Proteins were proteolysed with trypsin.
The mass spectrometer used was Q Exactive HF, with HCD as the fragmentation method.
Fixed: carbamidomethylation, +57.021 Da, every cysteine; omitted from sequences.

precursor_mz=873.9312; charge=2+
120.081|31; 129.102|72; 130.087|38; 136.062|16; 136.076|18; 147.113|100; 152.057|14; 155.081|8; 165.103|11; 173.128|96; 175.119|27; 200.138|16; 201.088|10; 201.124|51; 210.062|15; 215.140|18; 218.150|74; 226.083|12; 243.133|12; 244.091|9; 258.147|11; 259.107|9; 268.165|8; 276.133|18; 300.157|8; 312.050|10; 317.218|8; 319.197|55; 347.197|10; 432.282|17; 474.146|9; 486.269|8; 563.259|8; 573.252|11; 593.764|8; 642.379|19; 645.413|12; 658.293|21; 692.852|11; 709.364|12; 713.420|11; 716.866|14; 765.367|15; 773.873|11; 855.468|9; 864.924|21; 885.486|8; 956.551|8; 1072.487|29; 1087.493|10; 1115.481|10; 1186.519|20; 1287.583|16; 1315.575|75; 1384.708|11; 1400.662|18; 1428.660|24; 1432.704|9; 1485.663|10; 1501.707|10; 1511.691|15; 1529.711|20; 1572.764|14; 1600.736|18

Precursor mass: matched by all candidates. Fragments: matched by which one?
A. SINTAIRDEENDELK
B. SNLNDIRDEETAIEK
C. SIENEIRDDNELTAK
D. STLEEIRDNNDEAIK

Choice C, SIENEIRDDNELTAK. The b and y ion matches total 5 for A, 6 for B, 16 for C and 3 for D.

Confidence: very strong
Explained peaks:
| m/z | ion |
|---|---|
| 147.113 | y1 |
| 173.128 | a2 |
| 1315.575 | b11 |
| 218.150 | y2 |
| 129.102 | y1-H2O |
| 319.197 | y3 |
| 201.124 | b2 |
| 130.087 | y1-NH3 |
| 1072.487 | b9 |
| 1428.660 | b12 |
| 658.293 | b11^2 |
| 864.924 | p-H2O^2 |
| 1186.519 | b10 |
| 1529.711 | b13 |
| 1400.662 | y12-NH3 |
| 215.140 | internal LT |
| 1600.736 | b14 |
| 432.282 | y4 |
| 200.138 | y2-H2O |
| 1287.583 | a11 |
| 1511.691 | b13-H2O |
| 765.367 | b13^2 |
| 226.083 | internal EN-H2O |
| 243.133 | internal IE |
| 773.873 | y13^2 |
| 573.252 | b5 |
| 1501.707 | a13 |
| 244.091 | internal EN |
| 474.146 | internal DDNE |
| 593.764 | b10^2 |